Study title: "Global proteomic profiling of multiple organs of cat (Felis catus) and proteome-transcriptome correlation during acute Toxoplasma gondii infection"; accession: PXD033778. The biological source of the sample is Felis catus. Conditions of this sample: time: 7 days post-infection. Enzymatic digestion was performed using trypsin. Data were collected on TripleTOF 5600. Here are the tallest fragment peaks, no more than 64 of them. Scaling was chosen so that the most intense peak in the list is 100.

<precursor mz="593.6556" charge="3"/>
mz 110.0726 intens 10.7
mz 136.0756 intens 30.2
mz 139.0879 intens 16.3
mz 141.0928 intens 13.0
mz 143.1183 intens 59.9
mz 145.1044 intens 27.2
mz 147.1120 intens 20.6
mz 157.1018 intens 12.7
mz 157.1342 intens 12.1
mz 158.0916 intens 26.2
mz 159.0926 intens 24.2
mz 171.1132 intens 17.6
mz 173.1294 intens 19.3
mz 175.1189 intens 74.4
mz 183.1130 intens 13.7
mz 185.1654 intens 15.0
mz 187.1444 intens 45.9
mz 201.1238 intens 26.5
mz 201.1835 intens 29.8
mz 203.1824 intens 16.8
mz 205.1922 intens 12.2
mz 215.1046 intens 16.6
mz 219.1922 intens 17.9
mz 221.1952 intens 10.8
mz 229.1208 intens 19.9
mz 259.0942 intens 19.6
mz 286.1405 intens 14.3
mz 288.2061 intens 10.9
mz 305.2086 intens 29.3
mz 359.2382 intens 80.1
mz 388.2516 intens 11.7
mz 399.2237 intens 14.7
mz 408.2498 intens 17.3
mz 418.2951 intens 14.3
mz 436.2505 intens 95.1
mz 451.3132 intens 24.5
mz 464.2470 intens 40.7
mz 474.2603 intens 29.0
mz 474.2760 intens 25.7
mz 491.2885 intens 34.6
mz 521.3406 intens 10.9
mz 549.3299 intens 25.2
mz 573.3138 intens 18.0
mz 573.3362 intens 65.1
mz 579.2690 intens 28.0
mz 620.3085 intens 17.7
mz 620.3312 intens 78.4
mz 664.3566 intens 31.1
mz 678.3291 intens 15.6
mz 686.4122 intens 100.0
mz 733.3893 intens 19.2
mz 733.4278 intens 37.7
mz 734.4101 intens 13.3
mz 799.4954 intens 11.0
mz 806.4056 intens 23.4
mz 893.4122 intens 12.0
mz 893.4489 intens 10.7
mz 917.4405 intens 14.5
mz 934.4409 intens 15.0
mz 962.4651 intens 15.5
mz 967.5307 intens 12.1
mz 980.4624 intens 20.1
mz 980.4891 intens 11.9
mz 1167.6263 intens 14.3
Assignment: [iTRAQ8plex]-MLDNDSILVDAIR
Posterior probability: 99%
PTMs: an iTRAQ 8-plex tag on the N-terminus
Molecular formula: C69[13C]7H131N20[15N]O25S
Monoisotopic mass: 1777.9551 Da
Matched intensity: 42%
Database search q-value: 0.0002
Source protein: CCR4-NOT transcription complex subunit 3 (CNOT3, A0ABI8ANE8)
Residues the ladder does not order: N4-D5
Interpreted peaks: 158.0916 [y1-NH3]; 175.1189 [y1]; 229.1208 [y4-NH3 2+]; 286.1405 [internal VDA]; 288.2061 [y2]; 305.2086 [whole tag]; 359.2382 [y3]; 399.2237 [internal LVDA]; 408.2498 [a1]; 436.2505 [b1]; 474.2603 [y4]; 521.3406 [a2]; 549.3299 [b2]; 573.3362 [y5]; 664.3566 [b3]; 686.4122 [y6]; 799.4954 [y7]; 893.4489 [b5]; 962.4651 [b6-H2O]; 980.4624 [b6]